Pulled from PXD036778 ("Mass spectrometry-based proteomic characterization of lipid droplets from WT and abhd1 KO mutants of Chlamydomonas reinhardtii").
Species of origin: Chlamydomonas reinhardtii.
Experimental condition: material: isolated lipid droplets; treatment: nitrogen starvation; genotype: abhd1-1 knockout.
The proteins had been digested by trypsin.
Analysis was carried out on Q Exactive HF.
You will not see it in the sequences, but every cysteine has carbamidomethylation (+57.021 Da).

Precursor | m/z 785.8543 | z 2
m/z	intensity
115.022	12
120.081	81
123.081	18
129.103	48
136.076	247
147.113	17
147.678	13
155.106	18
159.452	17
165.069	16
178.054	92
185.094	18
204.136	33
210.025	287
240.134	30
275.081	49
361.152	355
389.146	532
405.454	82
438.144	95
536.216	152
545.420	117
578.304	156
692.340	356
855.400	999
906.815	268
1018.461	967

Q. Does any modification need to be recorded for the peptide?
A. Modifications to report: none.

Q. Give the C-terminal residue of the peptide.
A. It is lysine (K).

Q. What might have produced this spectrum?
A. QNYFYYNCLTGK
Posterior probability: 0.99
Not ruled out: nothing close

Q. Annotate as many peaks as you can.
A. y1 147.113, y2 204.136, y5 578.304, y6 692.340, y7 855.400, y8 1018.461, y1-H2O 129.103, b3-NH3 389.146, b4-NH3 536.216, internal NC 275.081, internal YNC 438.144, imm. F 120.081, imm. Y 136.076

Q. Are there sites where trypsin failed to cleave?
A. No missed sites.

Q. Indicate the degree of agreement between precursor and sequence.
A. +1.2 ppm, based on a calculated m/z of 785.8534.

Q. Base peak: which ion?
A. What appears at m/z 855.400 is y7, namely the last 7 residues (YNCLTGK), charge 1+.